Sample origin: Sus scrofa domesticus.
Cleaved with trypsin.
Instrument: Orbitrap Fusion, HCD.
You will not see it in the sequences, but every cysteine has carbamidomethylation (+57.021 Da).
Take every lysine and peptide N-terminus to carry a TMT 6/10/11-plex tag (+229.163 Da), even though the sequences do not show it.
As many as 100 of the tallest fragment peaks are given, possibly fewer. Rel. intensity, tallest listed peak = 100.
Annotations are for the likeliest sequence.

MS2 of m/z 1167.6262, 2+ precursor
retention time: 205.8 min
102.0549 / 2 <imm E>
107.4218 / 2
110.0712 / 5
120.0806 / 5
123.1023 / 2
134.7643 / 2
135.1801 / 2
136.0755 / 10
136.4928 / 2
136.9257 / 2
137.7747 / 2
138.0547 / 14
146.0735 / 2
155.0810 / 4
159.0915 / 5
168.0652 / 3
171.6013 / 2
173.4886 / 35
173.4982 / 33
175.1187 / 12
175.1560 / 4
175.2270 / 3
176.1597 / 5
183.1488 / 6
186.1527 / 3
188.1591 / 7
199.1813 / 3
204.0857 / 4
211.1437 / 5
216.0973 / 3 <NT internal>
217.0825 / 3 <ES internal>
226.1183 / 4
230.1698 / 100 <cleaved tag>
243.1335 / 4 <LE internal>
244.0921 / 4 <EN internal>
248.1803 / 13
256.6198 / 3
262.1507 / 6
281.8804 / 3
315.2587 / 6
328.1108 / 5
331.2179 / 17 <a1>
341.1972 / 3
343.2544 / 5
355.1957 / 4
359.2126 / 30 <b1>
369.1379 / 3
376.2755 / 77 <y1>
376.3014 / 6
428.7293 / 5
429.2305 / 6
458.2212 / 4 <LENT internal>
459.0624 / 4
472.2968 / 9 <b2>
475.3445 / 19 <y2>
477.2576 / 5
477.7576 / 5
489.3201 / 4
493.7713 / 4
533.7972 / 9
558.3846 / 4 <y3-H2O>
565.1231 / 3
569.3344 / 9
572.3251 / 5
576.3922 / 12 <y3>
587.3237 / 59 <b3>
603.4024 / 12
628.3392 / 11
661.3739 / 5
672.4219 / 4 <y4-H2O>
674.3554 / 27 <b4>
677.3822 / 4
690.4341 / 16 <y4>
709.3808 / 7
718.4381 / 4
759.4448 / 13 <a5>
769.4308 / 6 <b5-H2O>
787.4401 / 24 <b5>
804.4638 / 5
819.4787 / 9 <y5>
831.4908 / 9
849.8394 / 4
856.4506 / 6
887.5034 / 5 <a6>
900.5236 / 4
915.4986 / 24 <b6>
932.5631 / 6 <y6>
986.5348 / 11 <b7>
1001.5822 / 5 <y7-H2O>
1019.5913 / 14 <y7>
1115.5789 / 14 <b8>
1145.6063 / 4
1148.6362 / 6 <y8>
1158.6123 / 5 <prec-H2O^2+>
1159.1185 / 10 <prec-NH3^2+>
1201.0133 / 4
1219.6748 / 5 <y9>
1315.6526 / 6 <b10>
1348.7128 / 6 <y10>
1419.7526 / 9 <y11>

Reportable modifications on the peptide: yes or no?
None to report.

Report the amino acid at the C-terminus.
Lysine (K).

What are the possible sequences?
ELDSLQAEAESLENTVK
Confidence in the match: high

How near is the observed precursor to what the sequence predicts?
Error +0.5 ppm vs. calculated m/z 1167.6257.